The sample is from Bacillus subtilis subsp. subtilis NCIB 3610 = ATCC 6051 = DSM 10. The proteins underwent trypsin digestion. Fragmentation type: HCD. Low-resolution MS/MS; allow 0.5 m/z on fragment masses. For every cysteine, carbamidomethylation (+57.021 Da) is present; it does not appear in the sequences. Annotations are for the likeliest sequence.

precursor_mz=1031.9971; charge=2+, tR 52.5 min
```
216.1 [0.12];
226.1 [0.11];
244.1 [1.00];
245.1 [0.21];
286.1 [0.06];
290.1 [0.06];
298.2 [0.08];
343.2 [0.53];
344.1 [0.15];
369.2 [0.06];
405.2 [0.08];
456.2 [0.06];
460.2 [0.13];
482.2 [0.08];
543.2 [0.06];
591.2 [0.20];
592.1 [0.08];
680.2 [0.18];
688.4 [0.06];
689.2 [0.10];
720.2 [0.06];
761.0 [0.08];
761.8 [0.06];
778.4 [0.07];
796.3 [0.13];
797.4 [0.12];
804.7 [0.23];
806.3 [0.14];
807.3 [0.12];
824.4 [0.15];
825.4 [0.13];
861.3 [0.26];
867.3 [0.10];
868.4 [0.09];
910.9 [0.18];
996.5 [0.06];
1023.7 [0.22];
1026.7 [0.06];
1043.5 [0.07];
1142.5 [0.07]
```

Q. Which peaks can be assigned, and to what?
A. {"y2 +DR": 290.1, "y4 +GI": 460.2, "y5 +M": 591.2, "y6 +E": 720.2, "y7 +F": 867.3, "y9 +FQ": 1142.5, "y13(2+)": 761.0, "y16(2+) +VLS": 910.9, "b2 +GW": 244.1, "b3 +V": 343.2, "b4 +L": 456.2, "b5 +S": 543.2, "b8 +GSH": 824.4, "b2-18": 226.1, "b8-18": 806.3, "a2": 216.1, "y5+i": 592.1}

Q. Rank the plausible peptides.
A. GWVLSGSHPFQFEMGIDR - 99%